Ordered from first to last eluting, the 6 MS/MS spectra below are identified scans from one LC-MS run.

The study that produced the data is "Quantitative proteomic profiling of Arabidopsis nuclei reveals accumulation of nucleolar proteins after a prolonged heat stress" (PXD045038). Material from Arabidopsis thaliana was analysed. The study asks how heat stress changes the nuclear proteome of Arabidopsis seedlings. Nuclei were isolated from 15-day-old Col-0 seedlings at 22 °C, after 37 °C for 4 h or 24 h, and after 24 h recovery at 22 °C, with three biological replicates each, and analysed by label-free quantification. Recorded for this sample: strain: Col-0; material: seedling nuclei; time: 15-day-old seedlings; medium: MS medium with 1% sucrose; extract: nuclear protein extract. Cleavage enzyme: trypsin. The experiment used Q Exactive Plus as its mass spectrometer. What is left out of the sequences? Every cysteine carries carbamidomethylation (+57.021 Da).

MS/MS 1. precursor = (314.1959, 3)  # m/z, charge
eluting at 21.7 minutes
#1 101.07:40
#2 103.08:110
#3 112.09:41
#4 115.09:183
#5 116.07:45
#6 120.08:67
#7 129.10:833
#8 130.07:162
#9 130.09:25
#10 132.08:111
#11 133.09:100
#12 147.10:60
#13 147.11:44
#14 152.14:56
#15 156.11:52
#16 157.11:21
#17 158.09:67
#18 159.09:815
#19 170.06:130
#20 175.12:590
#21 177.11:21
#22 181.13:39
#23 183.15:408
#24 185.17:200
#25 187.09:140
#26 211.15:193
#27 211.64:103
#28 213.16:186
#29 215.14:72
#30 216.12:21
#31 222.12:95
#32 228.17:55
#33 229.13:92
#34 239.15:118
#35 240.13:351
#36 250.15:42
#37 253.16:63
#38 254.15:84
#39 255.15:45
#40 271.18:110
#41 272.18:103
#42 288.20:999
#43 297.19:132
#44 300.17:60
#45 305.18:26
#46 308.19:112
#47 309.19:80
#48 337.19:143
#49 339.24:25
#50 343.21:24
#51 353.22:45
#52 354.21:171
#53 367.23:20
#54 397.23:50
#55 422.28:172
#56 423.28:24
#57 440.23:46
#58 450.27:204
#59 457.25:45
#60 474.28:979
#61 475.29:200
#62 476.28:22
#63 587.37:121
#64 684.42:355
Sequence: QKPIWLR, 0.98
Share of listed intensity explained: 56%; Cleavages seen: 5 of 6
Peak labels:
#1 101.07:40 = a1
#2 103.08:110 = unassigned
#3 112.09:41 = Imm-R-NH3
#4 115.09:183 = unassigned
#5 116.07:45 = unassigned
#6 120.08:67 = b2-H2O++
#7 129.10:833 = unassigned
#8 130.07:162 = unassigned
#9 130.09:25 = unassigned
#10 132.08:111 = unassigned
#11 133.09:100 = unassigned
#12 147.10:60 = unassigned
#13 147.11:44 = unassigned
#14 152.14:56 = unassigned
#15 156.11:52 = unassigned
#16 157.11:21 = y1-H2O
#17 158.09:67 = y1-NH3
#18 159.09:815 = Imm-W
#19 170.06:130 = unassigned
#20 175.12:590 = y1
#21 177.11:21 = unassigned
#22 181.13:39 = unassigned
#23 183.15:408 = unassigned
#24 185.17:200 = unassigned
#25 187.09:140 = unassigned
#26 211.15:193 = unassigned
#27 211.64:103 = unassigned
#28 213.16:186 = unassigned
#29 215.14:72 = unassigned
#30 216.12:21 = unassigned
#31 222.12:95 = unassigned
#32 228.17:55 = unassigned
#33 229.13:92 = y3-NH3++
#34 239.15:118 = b2-H2O
#35 240.13:351 = b2-NH3
#36 250.15:42 = unassigned
#37 253.16:63 = unassigned
#38 254.15:84 = unassigned
#39 255.15:45 = unassigned
#40 271.18:110 = y2-NH3
#41 272.18:103 = internal-IW-CO
#42 288.20:999 = y2
#43 297.19:132 = unassigned
#44 300.17:60 = internal-IW
#45 305.18:26 = unassigned
#46 308.19:112 = precursor-H2O+++
#47 309.19:80 = unassigned
#48 337.19:143 = b3-NH3
#49 339.24:25 = internal-KPI
#50 343.21:24 = unassigned
#51 353.22:45 = unassigned
#52 354.21:171 = b3
#53 367.23:20 = unassigned
#54 397.23:50 = internal-PIW
#55 422.28:172 = unassigned
#56 423.28:24 = unassigned
#57 440.23:46 = unassigned
#58 450.27:204 = b4-NH3
#59 457.25:45 = y3-NH3
#60 474.28:979 = y3
#61 475.29:200 = unassigned
#62 476.28:22 = unassigned
#63 587.37:121 = y4
#64 684.42:355 = y5

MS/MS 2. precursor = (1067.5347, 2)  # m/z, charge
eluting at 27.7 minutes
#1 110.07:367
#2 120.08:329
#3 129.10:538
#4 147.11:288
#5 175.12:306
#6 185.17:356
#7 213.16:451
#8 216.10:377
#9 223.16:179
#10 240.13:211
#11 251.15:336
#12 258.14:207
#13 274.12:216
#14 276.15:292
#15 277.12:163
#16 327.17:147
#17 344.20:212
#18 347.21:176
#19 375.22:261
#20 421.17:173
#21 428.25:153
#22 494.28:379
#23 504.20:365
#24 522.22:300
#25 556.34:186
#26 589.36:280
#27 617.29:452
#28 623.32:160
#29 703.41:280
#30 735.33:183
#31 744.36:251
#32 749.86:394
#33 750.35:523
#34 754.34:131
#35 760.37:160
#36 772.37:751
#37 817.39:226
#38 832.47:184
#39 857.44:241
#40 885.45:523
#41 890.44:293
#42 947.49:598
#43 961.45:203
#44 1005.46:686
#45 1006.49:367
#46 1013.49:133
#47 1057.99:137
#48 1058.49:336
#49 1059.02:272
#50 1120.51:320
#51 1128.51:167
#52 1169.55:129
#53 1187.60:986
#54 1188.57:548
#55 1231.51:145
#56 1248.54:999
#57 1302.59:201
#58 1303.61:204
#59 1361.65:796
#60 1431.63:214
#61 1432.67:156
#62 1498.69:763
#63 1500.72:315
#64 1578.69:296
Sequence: LVSQKFEDPAEGEDTLVEK, 0.99
Share of listed intensity explained: 31%; Cleavages seen: 11 of 18
Peak labels:
#1 110.07:367 = unassigned
#2 120.08:329 = Imm-F
#3 129.10:538 = unassigned
#4 147.11:288 = y1
#5 175.12:306 = unassigned
#6 185.17:356 = a2
#7 213.16:451 = b2
#8 216.10:377 = unassigned
#9 223.16:179 = unassigned
#10 240.13:211 = unassigned
#11 251.15:336 = unassigned
#12 258.14:207 = y2-H2O
#13 274.12:216 = unassigned
#14 276.15:292 = y2
#15 277.12:163 = unassigned
#16 327.17:147 = unassigned
#17 344.20:212 = unassigned
#18 347.21:176 = unassigned
#19 375.22:261 = y3
#20 421.17:173 = unassigned
#21 428.25:153 = b4
#22 494.28:379 = unassigned
#23 504.20:365 = unassigned
#24 522.22:300 = unassigned
#25 556.34:186 = b5
#26 589.36:280 = y5
#27 617.29:452 = unassigned
#28 623.32:160 = unassigned
#29 703.41:280 = b6
#30 735.33:183 = unassigned
#31 744.36:251 = unassigned
#32 749.86:394 = unassigned
#33 750.35:523 = unassigned
#34 754.34:131 = unassigned
#35 760.37:160 = unassigned
#36 772.37:751 = unassigned
#37 817.39:226 = unassigned
#38 832.47:184 = b7
#39 857.44:241 = unassigned
#40 885.45:523 = unassigned
#41 890.44:293 = y8
#42 947.49:598 = b8
#43 961.45:203 = y17++
#44 1005.46:686 = unassigned
#45 1006.49:367 = unassigned
#46 1013.49:133 = unassigned
#47 1057.99:137 = unassigned
#48 1058.49:336 = unassigned
#49 1059.02:272 = precursor-NH3++
#50 1120.51:320 = unassigned
#51 1128.51:167 = unassigned
#52 1169.55:129 = y11-H2O
#53 1187.60:986 = y11
#54 1188.57:548 = unassigned
#55 1231.51:145 = unassigned
#56 1248.54:999 = unassigned
#57 1302.59:201 = y12
#58 1303.61:204 = unassigned
#59 1361.65:796 = unassigned
#60 1431.63:214 = y13
#61 1432.67:156 = unassigned
#62 1498.69:763 = unassigned
#63 1500.72:315 = unassigned
#64 1578.69:296 = y14

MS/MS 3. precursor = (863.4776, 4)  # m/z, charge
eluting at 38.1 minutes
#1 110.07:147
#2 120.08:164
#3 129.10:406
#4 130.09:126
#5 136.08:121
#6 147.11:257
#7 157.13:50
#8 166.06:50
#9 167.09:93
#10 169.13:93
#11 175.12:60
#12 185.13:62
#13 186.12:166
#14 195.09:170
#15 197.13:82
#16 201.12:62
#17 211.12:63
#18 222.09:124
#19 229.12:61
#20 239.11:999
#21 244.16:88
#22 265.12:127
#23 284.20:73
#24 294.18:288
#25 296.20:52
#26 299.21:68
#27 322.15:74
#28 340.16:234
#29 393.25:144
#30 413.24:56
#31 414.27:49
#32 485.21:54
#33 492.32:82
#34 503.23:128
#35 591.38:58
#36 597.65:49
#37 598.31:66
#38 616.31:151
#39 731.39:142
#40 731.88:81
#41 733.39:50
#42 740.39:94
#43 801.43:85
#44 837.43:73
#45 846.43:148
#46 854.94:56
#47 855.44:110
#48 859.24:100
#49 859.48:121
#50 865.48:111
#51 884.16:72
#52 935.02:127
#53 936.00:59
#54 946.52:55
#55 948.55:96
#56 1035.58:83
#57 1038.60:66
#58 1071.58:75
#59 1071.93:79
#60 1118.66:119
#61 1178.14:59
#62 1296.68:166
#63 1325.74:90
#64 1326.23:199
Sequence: THTYIGKPVVTNATVHAVVESQGLNDKVVVFK, 0.90
Share of listed intensity explained: 65%; Cleavages seen: 15 of 31
Peak labels:
#1 110.07:147 = Imm-H
#2 120.08:164 = Imm-F
#3 129.10:406 = y1-H2O
#4 130.09:126 = y1-NH3
#5 136.08:121 = Imm-Y
#6 147.11:257 = y1
#7 157.13:50 = unassigned
#8 166.06:50 = unassigned
#9 167.09:93 = unassigned
#10 169.13:93 = unassigned
#11 175.12:60 = unassigned
#12 185.13:62 = unassigned
#13 186.12:166 = internal-GK
#14 195.09:170 = unassigned
#15 197.13:82 = y3++
#16 201.12:62 = internal-VT
#17 211.12:63 = a2
#18 222.09:124 = unassigned
#19 229.12:61 = internal-VE
#20 239.11:999 = b2
#21 244.16:88 = unassigned
#22 265.12:127 = internal-TY
#23 284.20:73 = unassigned
#24 294.18:288 = y2
#25 296.20:52 = y5++
#26 299.21:68 = internal-IGK
#27 322.15:74 = b3-H2O
#28 340.16:234 = b3
#29 393.25:144 = y3
#30 413.24:56 = unassigned
#31 414.27:49 = unassigned
#32 485.21:54 = b4-H2O
#33 492.32:82 = y4
#34 503.23:128 = b4
#35 591.38:58 = y5
#36 597.65:49 = b17+++
#37 598.31:66 = b5-H2O
#38 616.31:151 = b5
#39 731.39:142 = unassigned
#40 731.88:81 = unassigned
#41 733.39:50 = b14-H2O++
#42 740.39:94 = unassigned
#43 801.43:85 = b7
#44 837.43:73 = unassigned
#45 846.43:148 = unassigned
#46 854.94:56 = unassigned
#47 855.44:110 = unassigned
#48 859.24:100 = unassigned
#49 859.48:121 = unassigned
#50 865.48:111 = unassigned
#51 884.16:72 = y25+++
#52 935.02:127 = y17++
#53 936.00:59 = unassigned
#54 946.52:55 = unassigned
#55 948.55:96 = y8
#56 1035.58:83 = unassigned
#57 1038.60:66 = unassigned
#58 1071.58:75 = y30+++
#59 1071.93:79 = unassigned
#60 1118.66:119 = y10
#61 1178.14:59 = y22++
#62 1296.68:166 = unassigned
#63 1325.74:90 = y25++
#64 1326.23:199 = unassigned

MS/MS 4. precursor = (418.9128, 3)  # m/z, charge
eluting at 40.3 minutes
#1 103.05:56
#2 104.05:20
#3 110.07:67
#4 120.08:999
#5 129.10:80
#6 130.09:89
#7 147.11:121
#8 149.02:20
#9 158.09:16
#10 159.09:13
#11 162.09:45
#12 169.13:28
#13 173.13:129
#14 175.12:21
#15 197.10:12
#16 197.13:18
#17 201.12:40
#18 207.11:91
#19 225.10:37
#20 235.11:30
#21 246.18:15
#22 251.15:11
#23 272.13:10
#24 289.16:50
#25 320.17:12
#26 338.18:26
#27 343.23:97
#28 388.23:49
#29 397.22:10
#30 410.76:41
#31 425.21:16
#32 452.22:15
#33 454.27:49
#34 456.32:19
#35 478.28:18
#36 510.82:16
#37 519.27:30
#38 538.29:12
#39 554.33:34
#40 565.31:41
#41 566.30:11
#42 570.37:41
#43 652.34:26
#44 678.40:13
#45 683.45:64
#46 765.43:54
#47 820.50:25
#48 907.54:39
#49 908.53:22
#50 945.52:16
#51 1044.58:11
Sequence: FSLSHLNLPVK, 0.99
Share of listed intensity explained: 79%; Cleavages seen: 10 of 10
Peak labels:
#1 103.05:56 = unassigned
#2 104.05:20 = unassigned
#3 110.07:67 = Imm-H
#4 120.08:999 = Imm-F
#5 129.10:80 = y1-H2O
#6 130.09:89 = y1-NH3
#7 147.11:121 = y1
#8 149.02:20 = unassigned
#9 158.09:16 = unassigned
#10 159.09:13 = unassigned
#11 162.09:45 = unassigned
#12 169.13:28 = internal-PV-CO
#13 173.13:129 = internal-SL-CO
#14 175.12:21 = unassigned
#15 197.10:12 = internal-SH-CO
#16 197.13:18 = internal-PV
#17 201.12:40 = internal-SL
#18 207.11:91 = a2
#19 225.10:37 = internal-SH
#20 235.11:30 = b2
#21 246.18:15 = y2
#22 251.15:11 = internal-HL
#23 272.13:10 = unassigned
#24 289.16:50 = unassigned
#25 320.17:12 = unassigned
#26 338.18:26 = unassigned
#27 343.23:97 = y3
#28 388.23:49 = unassigned
#29 397.22:10 = unassigned
#30 410.76:41 = y7++
#31 425.21:16 = internal-SLSH
#32 452.22:15 = unassigned
#33 454.27:49 = y8++
#34 456.32:19 = y4
#35 478.28:18 = internal-HLNL
#36 510.82:16 = y9++
#37 519.27:30 = unassigned
#38 538.29:12 = unassigned
#39 554.33:34 = y10++
#40 565.31:41 = unassigned
#41 566.30:11 = unassigned
#42 570.37:41 = y5
#43 652.34:26 = unassigned
#44 678.40:13 = unassigned
#45 683.45:64 = y6
#46 765.43:54 = unassigned
#47 820.50:25 = y7
#48 907.54:39 = y8
#49 908.53:22 = unassigned
#50 945.52:16 = unassigned
#51 1044.58:11 = unassigned

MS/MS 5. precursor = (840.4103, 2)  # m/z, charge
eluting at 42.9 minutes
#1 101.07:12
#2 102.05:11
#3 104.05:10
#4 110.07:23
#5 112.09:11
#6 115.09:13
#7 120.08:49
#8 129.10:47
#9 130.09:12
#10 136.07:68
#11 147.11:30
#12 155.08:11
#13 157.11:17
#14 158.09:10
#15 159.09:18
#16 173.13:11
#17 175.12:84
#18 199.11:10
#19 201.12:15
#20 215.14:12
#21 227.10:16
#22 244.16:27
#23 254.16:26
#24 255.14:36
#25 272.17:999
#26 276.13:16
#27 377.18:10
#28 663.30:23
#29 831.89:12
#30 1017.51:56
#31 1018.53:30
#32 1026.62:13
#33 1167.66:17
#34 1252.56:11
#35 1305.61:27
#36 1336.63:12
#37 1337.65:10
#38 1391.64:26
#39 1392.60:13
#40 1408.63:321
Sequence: RPPGYAFLDFEDPR, 0.90
Share of listed intensity explained: 80%; Cleavages seen: 4 of 13
Peak labels:
#1 101.07:12 = unassigned
#2 102.05:11 = Imm-E
#3 104.05:10 = unassigned
#4 110.07:23 = unassigned
#5 112.09:11 = Imm-R-NH3
#6 115.09:13 = unassigned
#7 120.08:49 = Imm-F
#8 129.10:47 = unassigned
#9 130.09:12 = unassigned
#10 136.07:68 = Imm-Y
#11 147.11:30 = unassigned
#12 155.08:11 = internal-PG
#13 157.11:17 = y1-H2O
#14 158.09:10 = y1-NH3
#15 159.09:18 = unassigned
#16 173.13:11 = unassigned
#17 175.12:84 = y1
#18 199.11:10 = unassigned
#19 201.12:15 = unassigned
#20 215.14:12 = unassigned
#21 227.10:16 = unassigned
#22 244.16:27 = unassigned
#23 254.16:26 = b2
#24 255.14:36 = y2-NH3
#25 272.17:999 = y2
#26 276.13:16 = unassigned
#27 377.18:10 = unassigned
#28 663.30:23 = y5
#29 831.89:12 = precursor-NH3++
#30 1017.51:56 = b9
#31 1018.53:30 = unassigned
#32 1026.62:13 = unassigned
#33 1167.66:17 = unassigned
#34 1252.56:11 = unassigned
#35 1305.61:27 = unassigned
#36 1336.63:12 = unassigned
#37 1337.65:10 = unassigned
#38 1391.64:26 = unassigned
#39 1392.60:13 = unassigned
#40 1408.63:321 = b12

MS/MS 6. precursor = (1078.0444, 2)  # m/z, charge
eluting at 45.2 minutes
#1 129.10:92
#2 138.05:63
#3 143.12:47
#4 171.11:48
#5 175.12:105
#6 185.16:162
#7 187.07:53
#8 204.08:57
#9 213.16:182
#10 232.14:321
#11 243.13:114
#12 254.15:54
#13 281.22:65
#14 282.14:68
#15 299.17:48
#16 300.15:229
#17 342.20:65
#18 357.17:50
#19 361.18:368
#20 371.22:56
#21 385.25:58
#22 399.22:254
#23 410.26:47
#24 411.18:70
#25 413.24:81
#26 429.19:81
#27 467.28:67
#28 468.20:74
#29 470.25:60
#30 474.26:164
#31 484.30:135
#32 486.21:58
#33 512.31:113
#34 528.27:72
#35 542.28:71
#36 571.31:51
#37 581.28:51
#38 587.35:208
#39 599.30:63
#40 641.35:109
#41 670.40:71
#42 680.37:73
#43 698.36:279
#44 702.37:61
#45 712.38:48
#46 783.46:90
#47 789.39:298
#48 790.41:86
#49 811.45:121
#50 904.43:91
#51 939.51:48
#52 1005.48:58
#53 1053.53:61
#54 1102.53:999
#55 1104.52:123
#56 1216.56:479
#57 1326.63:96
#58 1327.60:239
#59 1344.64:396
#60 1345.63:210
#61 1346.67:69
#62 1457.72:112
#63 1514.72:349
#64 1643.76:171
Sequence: VLEGLEGIQNPTDSDLIEGR, 0.99
Share of listed intensity explained: 77%; Cleavages seen: 18 of 19
Peak labels:
#1 129.10:92 = unassigned
#2 138.05:63 = unassigned
#3 143.12:47 = internal-GL-CO
#4 171.11:48 = internal-GL
#5 175.12:105 = y1
#6 185.16:162 = a2
#7 187.07:53 = internal-EG
#8 204.08:57 = unassigned
#9 213.16:182 = b2
#10 232.14:321 = y2
#11 243.13:114 = internal-LE
#12 254.15:54 = unassigned
#13 281.22:65 = unassigned
#14 282.14:68 = internal-LEG-H2O
#15 299.17:48 = internal-GIQ
#16 300.15:229 = internal-LEG
#17 342.20:65 = b3
#18 357.17:50 = unassigned
#19 361.18:368 = y3
#20 371.22:56 = unassigned
#21 385.25:58 = unassigned
#22 399.22:254 = b4
#23 410.26:47 = unassigned
#24 411.18:70 = unassigned
#25 413.24:81 = internal-LEGL
#26 429.19:81 = internal-EGLE
#27 467.28:67 = unassigned
#28 468.20:74 = unassigned
#29 470.25:60 = unassigned
#30 474.26:164 = y4
#31 484.30:135 = unassigned
#32 486.21:58 = unassigned
#33 512.31:113 = b5
#34 528.27:72 = unassigned
#35 542.28:71 = unassigned
#36 571.31:51 = unassigned
#37 581.28:51 = unassigned
#38 587.35:208 = y5
#39 599.30:63 = unassigned
#40 641.35:109 = b6
#41 670.40:71 = unassigned
#42 680.37:73 = b7-H2O
#43 698.36:279 = b7
#44 702.37:61 = y6
#45 712.38:48 = unassigned
#46 783.46:90 = a8
#47 789.39:298 = y7
#48 790.41:86 = unassigned
#49 811.45:121 = b8
#50 904.43:91 = y8
#51 939.51:48 = b9
#52 1005.48:58 = y9
#53 1053.53:61 = unassigned
#54 1102.53:999 = y10
#55 1104.52:123 = unassigned
#56 1216.56:479 = y11
#57 1326.63:96 = y12-H2O
#58 1327.60:239 = y12-NH3
#59 1344.64:396 = y12
#60 1345.63:210 = unassigned
#61 1346.67:69 = unassigned
#62 1457.72:112 = y13
#63 1514.72:349 = y14
#64 1643.76:171 = y15